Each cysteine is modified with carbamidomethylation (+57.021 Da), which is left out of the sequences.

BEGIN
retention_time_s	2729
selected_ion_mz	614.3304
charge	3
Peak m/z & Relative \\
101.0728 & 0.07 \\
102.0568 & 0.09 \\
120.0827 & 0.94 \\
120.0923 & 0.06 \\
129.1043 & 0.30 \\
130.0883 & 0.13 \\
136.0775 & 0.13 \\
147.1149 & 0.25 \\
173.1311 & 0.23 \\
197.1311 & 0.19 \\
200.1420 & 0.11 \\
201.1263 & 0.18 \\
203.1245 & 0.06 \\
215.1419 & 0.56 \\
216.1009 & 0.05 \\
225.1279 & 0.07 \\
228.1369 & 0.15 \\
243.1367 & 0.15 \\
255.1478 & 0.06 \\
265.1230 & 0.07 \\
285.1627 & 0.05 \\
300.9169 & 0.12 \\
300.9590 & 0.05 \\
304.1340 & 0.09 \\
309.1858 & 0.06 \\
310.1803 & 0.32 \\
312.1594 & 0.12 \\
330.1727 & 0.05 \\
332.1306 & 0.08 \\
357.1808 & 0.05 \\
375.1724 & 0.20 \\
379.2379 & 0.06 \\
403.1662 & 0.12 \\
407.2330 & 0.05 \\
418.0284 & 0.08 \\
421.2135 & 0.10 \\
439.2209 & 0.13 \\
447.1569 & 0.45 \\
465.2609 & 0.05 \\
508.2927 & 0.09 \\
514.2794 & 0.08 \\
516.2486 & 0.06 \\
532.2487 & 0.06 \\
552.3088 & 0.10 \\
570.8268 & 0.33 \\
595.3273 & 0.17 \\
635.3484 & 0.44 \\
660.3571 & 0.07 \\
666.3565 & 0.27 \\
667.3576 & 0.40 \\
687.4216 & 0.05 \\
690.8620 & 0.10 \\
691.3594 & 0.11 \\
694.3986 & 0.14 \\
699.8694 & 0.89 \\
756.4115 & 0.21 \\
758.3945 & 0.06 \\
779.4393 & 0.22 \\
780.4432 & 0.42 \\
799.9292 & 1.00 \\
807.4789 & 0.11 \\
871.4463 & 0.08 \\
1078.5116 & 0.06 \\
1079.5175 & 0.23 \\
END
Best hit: EISLEEIRPNPYQPR
How sure: 99%
Molecular formula: C81H129N23O26 | Matched intensity: 41% | Cleavages seen: 8 of 14 | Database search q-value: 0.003
What each peak is:
101.07: imm Q
102.06: a1
136.08: imm Y
215.14: a2
225.13: b2-H2O
243.14: b2
255.15: y2-NH3
312.16: b3-H2O
330.17: b3
375.17: NPY internal
465.26: RPNP internal
514.28: y8++
570.83: y9++
635.35: y10++
660.36: y5
690.86: y11-H2O++
691.36: y11-NH3++
699.87: y11++
756.41: y12++
799.93: y13++
871.45: y7

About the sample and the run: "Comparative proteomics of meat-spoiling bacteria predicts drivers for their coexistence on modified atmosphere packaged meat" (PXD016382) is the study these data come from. Experimental condition: material: bacterial cells; medium: meat simulation medium; time: exponential growth phase. Proteolysis was carried out with trypsin. Acquisition: HCD on Q Exactive HF-X.